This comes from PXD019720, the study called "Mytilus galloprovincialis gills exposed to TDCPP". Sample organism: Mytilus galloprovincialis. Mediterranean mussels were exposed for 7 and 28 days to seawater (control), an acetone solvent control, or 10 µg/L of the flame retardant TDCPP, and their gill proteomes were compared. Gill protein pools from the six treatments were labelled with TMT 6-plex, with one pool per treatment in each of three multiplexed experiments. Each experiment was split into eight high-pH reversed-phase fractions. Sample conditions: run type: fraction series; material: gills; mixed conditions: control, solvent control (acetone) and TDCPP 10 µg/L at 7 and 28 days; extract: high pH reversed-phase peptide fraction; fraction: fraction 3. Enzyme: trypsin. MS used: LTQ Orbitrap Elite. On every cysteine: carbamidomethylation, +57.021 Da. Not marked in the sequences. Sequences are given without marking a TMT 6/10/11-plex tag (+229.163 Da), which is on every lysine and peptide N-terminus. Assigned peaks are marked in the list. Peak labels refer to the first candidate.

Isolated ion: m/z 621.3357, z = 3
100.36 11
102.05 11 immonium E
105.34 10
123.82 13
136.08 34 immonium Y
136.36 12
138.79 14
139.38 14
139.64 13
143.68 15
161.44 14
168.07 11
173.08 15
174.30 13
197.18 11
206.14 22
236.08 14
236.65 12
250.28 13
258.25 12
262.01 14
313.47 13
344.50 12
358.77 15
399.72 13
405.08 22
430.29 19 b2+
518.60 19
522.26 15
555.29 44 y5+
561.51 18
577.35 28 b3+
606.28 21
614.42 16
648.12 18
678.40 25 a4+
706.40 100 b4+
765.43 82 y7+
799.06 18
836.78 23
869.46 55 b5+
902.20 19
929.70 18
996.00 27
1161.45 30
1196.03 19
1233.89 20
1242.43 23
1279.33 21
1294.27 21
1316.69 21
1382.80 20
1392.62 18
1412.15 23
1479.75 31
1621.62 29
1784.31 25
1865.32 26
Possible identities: {"TVFEYVEPLPEGPR": "probable"}
PTMs: only the fixed ones
Elemental formula: C84[13C]4H133N18[15N]O25
Calculated monoisotopic mass: 1860.9825 Da
Share of listed intensity explained: 32%
Bonds covered: 6 of 13
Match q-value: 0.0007
Residues the ladder does not order: T1-V2, V6-E7, P8-L9, P10-R14